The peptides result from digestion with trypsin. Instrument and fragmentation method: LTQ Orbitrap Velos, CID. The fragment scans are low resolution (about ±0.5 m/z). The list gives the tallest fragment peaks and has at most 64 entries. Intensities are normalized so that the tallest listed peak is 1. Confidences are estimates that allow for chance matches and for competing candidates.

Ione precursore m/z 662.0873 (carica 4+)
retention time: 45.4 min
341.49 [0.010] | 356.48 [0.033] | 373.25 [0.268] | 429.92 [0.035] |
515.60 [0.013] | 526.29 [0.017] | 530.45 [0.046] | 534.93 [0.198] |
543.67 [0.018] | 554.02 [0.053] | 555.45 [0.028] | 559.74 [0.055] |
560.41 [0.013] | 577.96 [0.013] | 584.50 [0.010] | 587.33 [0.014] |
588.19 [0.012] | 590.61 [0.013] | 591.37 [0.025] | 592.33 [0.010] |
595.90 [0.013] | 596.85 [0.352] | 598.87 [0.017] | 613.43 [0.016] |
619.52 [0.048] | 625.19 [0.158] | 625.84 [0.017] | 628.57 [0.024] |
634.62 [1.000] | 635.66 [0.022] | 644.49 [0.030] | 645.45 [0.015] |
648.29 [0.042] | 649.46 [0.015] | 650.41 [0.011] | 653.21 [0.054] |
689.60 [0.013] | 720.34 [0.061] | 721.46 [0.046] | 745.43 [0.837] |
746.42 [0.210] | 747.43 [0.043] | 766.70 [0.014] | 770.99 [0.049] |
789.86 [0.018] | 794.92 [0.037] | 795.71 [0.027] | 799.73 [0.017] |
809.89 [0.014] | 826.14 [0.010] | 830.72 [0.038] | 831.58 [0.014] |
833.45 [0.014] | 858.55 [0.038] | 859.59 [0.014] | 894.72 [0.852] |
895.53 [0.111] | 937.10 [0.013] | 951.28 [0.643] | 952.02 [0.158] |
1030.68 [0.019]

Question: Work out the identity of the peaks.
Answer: [(591.37, "y5"), (648.29, "y6 +G"), (745.43, "y7 +P"), (534.93, "b10(2+)"), (794.92, "b14(2+)"), (596.85, "b16(3+) +AQ"), (951.28, "b17(2+) +I"), (634.62, "b17(3+)"), (894.72, "y16(2+) or b16(2+)"), (592.33, "y5 13C"), (649.46, "y6 13C"), (746.42, "y7 13C")]

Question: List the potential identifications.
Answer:
  KGIDTTKNPIPFEM[+15.9949]AQIPGPEM[+15.9949]AK: 0.98